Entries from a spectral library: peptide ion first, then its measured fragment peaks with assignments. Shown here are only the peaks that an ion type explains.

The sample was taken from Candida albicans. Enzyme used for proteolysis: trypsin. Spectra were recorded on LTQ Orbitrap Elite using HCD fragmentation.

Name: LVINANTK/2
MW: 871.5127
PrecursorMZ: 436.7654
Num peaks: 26
129.10 240 y1-H2O+
130.09 122 y1-NH3+
147.11 183 y1+
158.09 43 internal-NA-CO
185.17 999 a2+
186.09 73 internal-NA
213.16 263 b2+
216.10 47 internal-NT
228.14 123 internal-IN
230.15 33 y2-H2O+
248.16 105 y2+
299.17 69 internal-INA
300.13 47 internal-NAN
327.21 29 internal-VIN
345.18 81 y3-NH3+
362.21 122 y3+
401.18 39 internal-NANT
413.22 28 internal-INAN
416.22 67 y4-NH3+
433.24 161 y4+
530.26 70 y5-NH3+
547.29 278 y5+
642.36 49 y6-H2O+
643.35 50 y6-NH3+
660.37 536 y6+
759.44 89 y7+
Reliability: 0.99

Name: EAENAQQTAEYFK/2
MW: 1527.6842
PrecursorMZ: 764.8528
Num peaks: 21
101.07 261 imm Q
102.06 521 a1+
120.08 372 imm F
129.10 999 y1-H2O+
130.09 399 y1-NH3+
136.08 494 imm Y
147.11 895 y1+
173.09 431 a2+
183.08 295 b2-H2O+
201.09 381 b2+
294.18 325 y2+
457.25 225 y3+
497.20 240 b5-H2O+
586.30 153 y4+
758.38 257 y6+
886.43 178 y7+
943.42 297 b9+
997.47 145 y8-NH3+
1014.50 224 y8+
1085.52 156 y9+
1199.57 138 y10+
Reliability: 0.99

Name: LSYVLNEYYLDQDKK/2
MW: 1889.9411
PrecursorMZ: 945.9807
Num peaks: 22
101.07 72 imm Q
129.10 366 y1-H2O+
130.09 95 y1-NH3+
136.08 999 imm Y
147.11 158 y1+
201.12 93 b2+
275.21 125 y2+
327.20 127 internal-VLN
346.18 380 b3-H2O+
350.17 77 internal-SYV
364.19 202 b3+
435.26 72 a4+
463.26 115 b4+
518.29 105 y4+
633.32 135 y5+
746.41 105 y6+
909.47 67 y7+
1072.53 112 y8+
1201.57 139 y9+
1298.60 68 y10-NH3+
1315.63 256 y10+
1428.72 198 y11+
Reliability: 0.99

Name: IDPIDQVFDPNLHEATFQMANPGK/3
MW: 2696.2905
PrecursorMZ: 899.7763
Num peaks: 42
101.07 86 imm Q
110.07 174 imm H
120.08 129 imm F
129.10 129 y1-H2O+
130.09 69 y1-NH3+
147.11 167 y1+
183.15 731 internal-PI-CO
201.09 71 internal-EA
201.12 188 a2+
204.14 175 y2+
211.15 240 internal-PI
212.10 133 internal-PN
213.09 92 internal-DP
229.12 318 b2+
244.09 288 internal-DQ
283.18 79 y3-H2O+
301.19 999 y3+
325.19 75 internal-PNL
326.17 599 b3+
343.16 129 internal-DQV
398.21 96 y4-NH3+
415.23 190 y4+
441.20 59 internal-DPID
454.23 238 internal-PIDQ
486.27 88 y5+
553.30 166 internal-PIDQV
617.31 74 y6+
665.82 76 y12++
682.35 65 b6+
745.37 64 y7+
819.40 70 y15-NH3++
823.74 67 y22+++
827.91 426 y15++
892.44 79 y8+
958.96 155 y17++
993.49 88 y9+
1008.49 70 y18++
1064.52 176 y10+
1130.03 153 y20++
1193.57 115 y11+
1330.63 104 y12+
1654.81 67 y15+
Reliability: 0.99

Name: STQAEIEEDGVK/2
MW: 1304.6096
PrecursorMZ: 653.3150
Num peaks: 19
101.07 999 imm Q
102.06 265 imm E
129.10 607 y1-H2O+
130.09 354 y1-NH3+
147.11 728 y1+
161.09 310 a2+
171.08 514 b2-H2O+
189.09 277 b2+
299.14 375 b3-H2O+
303.20 370 y3+
317.15 176 b3+
388.18 143 b4+
418.23 185 y4+
547.28 221 y5+
550.27 219 y10-H2O++
676.32 428 y6+
789.40 358 y7+
918.45 351 y8+
989.48 559 y9+
Reliability: 0.99

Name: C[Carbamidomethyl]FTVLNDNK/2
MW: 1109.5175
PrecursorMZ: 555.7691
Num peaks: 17
120.08 377 imm F
129.10 653 y1-H2O+
130.09 211 y1-NH3+
133.04 308 a1+
147.11 429 y1+
244.13 69 y2-NH3+
261.16 275 y2+
280.11 999 a2+
308.11 163 b2+
343.17 71 internal-LND
376.19 116 y3+
391.15 173 b3-H2O+
409.16 146 b3+
490.23 210 y4+
603.31 291 y5+
702.38 133 y6+
803.43 273 y7+
Reliability: 0.99